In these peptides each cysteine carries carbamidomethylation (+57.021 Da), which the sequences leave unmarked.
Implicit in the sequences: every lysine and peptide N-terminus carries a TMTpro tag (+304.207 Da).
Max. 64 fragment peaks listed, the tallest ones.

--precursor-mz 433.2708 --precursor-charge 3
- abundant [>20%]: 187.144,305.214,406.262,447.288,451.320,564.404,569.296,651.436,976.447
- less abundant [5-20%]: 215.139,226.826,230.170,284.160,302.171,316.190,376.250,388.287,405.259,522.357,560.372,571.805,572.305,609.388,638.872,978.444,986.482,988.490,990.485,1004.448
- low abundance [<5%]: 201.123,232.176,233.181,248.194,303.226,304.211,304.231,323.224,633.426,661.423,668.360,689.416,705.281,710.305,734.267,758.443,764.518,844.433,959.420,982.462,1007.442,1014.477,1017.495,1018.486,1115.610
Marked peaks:
ion	m/z
y(1)	451.320
y(2)	522.357
y(3)	609.388
b(1)	376.250
b(2)	447.288
b(3)	560.372
b(4)	689.416
b(5)-H2O	758.443
a(4)	661.423
whole tag	305.214
Proposed peptide: AALESAK - 0.99
Chemical formula: C45[13C]14H102N10[15N]4O17 | Precursor mass error: +0.6 ppm | Cleavages seen: 6 of 6 | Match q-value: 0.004 | Stretches of unproven order: none

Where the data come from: Proteins were subjected to digestion with trypsin. MS used: Orbitrap Fusion Lumos.